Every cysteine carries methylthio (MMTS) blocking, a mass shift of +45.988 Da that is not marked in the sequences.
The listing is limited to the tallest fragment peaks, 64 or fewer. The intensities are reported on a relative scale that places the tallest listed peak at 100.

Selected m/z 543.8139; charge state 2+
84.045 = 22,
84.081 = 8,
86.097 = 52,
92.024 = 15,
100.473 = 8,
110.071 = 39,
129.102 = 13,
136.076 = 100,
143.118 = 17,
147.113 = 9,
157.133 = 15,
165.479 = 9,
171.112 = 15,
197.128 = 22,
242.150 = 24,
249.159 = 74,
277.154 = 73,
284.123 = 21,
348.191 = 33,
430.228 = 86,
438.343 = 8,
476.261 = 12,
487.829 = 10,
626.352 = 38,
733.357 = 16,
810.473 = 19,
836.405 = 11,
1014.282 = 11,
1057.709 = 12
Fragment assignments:
| m/z | ion |
|---|---|
| 136.076 | Y immonium |
| 430.228 | y4+ |
| 249.159 | a2+ |
| 277.154 | b2+ |
| 86.097 | L/I immonium |
| 626.352 | y6+ |
| 348.191 | b3+ |
| 197.128 | int PV |
| 284.123 | int PAD |
| 810.473 | y8+ |
| 129.102 | y1-H2O+ |
| 147.113 | y1+ |
| 84.081 | K-NH3 immonium |
Best match: YLALPVPADK
Match probability: 99%
Theoretical neutral mass: 1085.6121 Da
Precursor mass error: +1.1 ppm
Explained intensity: 69%
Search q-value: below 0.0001

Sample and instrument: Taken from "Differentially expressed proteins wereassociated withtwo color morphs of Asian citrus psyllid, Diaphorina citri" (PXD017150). Organism: Diaphorina citri. The proteins were cleaved with trypsin. The mass spectrometer used for acquisition was Q Exactive.